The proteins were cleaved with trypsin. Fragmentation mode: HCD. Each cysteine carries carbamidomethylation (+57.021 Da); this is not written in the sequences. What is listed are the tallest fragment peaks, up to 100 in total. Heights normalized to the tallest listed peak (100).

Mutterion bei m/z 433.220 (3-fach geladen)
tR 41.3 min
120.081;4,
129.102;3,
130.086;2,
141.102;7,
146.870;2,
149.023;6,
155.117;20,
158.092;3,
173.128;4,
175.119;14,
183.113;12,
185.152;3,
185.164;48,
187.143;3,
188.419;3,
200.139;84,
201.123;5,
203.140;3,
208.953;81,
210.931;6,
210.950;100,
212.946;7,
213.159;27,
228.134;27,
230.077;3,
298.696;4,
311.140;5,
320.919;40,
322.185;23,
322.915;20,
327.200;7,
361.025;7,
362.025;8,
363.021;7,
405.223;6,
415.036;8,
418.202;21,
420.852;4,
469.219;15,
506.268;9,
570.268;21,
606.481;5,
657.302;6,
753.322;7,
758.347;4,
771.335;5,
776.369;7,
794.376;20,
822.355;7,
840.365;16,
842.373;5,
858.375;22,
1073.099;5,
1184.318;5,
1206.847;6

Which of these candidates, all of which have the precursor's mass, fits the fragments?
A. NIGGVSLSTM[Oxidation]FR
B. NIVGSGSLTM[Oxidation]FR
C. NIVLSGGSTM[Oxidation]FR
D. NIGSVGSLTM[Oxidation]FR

Answer: C, NIVLSGGSTM[Oxidation]FR. The number of matched b and y ions is 6 for A, 6 for B, 9 for C and 5 for D.

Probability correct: 90%
Ions assigned: 175.12 y_1+ | 322.19 y_2+ | 469.22 y_3+ | 570.27 y_4+ | 657.30 y_5+ | 771.34 y_7+ | 858.38 y_8+ | 228.13 b_2+ | 327.20 b_3+ | 158.09 y_1-NH3+ | 405.22 y_3-CH4SO+ | 506.27 y_4-CH4SO+ | 753.32 y_7-H2O+ | 794.38 y_8-CH4SO+ | 840.37 y_8-H2O+ | 200.14 a_2+ | 120.08 F immonium